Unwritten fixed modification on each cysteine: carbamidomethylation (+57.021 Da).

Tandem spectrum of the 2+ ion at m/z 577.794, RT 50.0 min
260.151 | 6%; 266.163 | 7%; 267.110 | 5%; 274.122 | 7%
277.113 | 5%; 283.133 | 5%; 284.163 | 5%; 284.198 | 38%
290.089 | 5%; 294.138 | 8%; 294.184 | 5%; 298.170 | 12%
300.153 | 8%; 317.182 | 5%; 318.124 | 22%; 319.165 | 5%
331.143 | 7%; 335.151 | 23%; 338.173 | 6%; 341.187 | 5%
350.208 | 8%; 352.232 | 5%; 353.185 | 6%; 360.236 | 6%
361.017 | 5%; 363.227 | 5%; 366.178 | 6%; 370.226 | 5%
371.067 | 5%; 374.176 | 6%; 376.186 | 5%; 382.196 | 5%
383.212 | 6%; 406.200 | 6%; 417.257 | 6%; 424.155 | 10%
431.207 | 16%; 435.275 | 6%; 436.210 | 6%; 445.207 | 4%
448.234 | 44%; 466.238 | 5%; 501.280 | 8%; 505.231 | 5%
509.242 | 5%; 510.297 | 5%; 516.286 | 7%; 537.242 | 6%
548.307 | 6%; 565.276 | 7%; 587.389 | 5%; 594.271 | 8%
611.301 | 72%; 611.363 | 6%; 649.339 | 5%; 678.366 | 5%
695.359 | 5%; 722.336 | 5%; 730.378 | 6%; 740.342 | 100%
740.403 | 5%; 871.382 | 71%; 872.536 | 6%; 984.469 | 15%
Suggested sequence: GLLMEYLCR
Match probability: 0.99
PTMs: only the fixed ones
Elemental formula: C50H83N13O14S2
Theoretical neutral mass: 1153.5624 Da
Bond coverage: 6 of 8
From protein: DNA (cytosine-5)-methyltransferase (LOC123426213, A0A8I6WTZ1)
Observed mass: 1153.573 Da
Residues whose order the peaks leave open: G1-L2, C8-R9
Ions assigned: internal LC 274.122, b_3 284.198, y_2-NH3 318.124, y_2 335.151, internal LME 374.176, internal EYL 406.200, internal MEY 424.155, y_3-NH3 431.207, y_3 448.234, internal LMEY 537.242, y_4-NH3 594.271, y_4 611.301, y_5-H2O 722.336, y_5 740.342, y_6 871.382, y_7 984.469

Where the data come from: Sample organism: Hordeum vulgare. Conditions of this sample: strain: Morex. The sample was digested using trypsin. MS used: maXis.